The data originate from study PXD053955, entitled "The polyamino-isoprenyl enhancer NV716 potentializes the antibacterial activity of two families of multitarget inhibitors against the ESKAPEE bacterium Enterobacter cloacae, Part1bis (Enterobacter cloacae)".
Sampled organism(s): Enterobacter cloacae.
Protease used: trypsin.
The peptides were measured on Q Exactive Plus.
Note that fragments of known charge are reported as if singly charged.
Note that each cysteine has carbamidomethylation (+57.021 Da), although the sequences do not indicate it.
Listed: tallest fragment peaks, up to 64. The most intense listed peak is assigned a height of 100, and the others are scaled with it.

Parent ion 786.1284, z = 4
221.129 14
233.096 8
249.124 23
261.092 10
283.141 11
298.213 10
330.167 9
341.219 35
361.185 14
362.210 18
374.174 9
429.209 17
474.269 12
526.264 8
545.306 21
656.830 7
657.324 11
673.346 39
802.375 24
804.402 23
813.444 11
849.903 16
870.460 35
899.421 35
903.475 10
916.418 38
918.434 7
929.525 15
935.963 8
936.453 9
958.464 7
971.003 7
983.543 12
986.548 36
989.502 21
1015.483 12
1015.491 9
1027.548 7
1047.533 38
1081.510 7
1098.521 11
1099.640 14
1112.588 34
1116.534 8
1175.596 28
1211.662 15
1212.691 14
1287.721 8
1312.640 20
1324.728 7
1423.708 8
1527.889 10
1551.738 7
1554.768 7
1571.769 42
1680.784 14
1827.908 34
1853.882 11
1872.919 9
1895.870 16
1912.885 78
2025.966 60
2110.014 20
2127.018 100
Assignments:
y3	361.185
y4	474.269
y5	545.306
y7	804.402
y8	903.475
y10	1047.533
y11	1175.596
y12	1312.640
y12^2+	656.830
y15^2+	849.903
y16^2+	899.421
y17	1912.885
y18	2025.966
y19	2127.018
b3	429.209
b4	526.264
b6	802.375
b7	916.418
b8	1015.483
b9	1116.534
y14-H2O	1551.738
y15-H2O	1680.784
y17-NH3	1895.870
y19-NH3	2110.014
b2-NH3	283.141
b9-H2O	1098.521
b13-H2O	1554.768
internal TLD	330.167
internal EPF	374.174
Ranked matches:
* K[+43.0058]QEPFENVTLDVEEQHQGSVMQALGER	more likely than not, 70%
* [+43.0058]-KQEPFENVTLDVEEQHQGSVMQALGER	less likely, 15%
The doubt is over which residue is modified.
Measured neutral mass: 3140.484 Da